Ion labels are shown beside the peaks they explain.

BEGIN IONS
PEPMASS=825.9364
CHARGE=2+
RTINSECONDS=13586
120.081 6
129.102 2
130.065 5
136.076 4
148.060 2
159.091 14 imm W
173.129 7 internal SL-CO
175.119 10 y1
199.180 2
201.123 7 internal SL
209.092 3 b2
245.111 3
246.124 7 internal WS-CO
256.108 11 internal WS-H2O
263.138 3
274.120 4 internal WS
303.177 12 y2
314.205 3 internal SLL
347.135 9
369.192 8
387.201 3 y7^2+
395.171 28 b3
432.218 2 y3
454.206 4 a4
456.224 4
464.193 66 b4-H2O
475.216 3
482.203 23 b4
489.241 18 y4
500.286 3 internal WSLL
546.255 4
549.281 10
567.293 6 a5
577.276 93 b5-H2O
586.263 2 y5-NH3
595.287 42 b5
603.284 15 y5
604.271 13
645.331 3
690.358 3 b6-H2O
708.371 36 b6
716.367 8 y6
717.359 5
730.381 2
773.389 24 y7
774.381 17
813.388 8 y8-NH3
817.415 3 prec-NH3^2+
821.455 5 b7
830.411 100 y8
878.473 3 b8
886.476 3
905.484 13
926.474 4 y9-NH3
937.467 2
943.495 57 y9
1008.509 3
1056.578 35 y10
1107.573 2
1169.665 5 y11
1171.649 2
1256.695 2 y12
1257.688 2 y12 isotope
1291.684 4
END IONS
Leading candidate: (pyro)-QPWSLLLGGLNGEQR
How sure: high, 99%
Alternative assignments: none
Elemental formula: C74H115N21O22; Calculated mass: 1649.8526 Da; Bond coverage: 13 of 14; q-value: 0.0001; Precursor neutral mass: 1649.858 Da; Stretches of unproven order: Q1-P2

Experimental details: The enzyme used for digestion was trypsin. Precursors were fragmented using HCD; instrument: Q Exactive.